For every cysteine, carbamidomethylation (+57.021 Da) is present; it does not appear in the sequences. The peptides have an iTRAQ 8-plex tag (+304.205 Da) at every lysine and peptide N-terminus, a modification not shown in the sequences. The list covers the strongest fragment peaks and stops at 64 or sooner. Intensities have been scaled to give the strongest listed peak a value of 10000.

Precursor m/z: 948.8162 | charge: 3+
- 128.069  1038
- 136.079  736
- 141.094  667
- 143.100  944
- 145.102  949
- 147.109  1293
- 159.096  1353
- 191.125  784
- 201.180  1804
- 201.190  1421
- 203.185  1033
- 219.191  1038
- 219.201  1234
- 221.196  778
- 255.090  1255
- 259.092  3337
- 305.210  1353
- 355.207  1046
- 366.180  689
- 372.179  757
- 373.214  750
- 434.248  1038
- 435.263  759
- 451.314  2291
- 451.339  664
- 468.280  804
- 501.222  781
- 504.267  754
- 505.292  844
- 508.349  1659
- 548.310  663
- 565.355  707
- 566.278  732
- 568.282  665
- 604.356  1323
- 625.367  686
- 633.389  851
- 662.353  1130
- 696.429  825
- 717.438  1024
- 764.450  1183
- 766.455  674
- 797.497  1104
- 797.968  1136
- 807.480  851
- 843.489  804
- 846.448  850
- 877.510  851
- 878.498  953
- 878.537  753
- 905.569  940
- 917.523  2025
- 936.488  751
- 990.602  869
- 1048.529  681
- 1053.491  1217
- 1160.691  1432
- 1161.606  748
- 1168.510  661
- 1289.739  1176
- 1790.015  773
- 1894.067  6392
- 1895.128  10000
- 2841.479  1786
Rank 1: EVEMEMDEEEAQLVAEGLGK (very likely)
PTMs: only the fixed ones | Formula: C106[13C]14H198N28[15N]2O44S2 | Calculated mass: 2843.4030 Da | Error: +8.4 ppm | Intensity explained: 14% | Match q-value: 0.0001
Labelled peaks: {"y1+": 451.314, "y2+": 508.349, "y5+": 807.480, "y6+": 878.537, "b1+": 434.248, "b3+": 662.353, "b6+": 1053.491, "b7+": 1168.510, "intact tag": 305.210}

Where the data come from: Species: Arachis hypogaea. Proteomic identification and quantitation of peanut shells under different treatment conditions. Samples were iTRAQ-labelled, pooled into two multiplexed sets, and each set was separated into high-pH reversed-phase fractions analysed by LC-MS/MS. Experimental condition: run type: fraction series; material: shell; extract: high-pH reversed-phase peptide fraction; itraq channels: mixed treatment conditions. Digest: trypsin. These spectra were measured on TripleTOF 5600.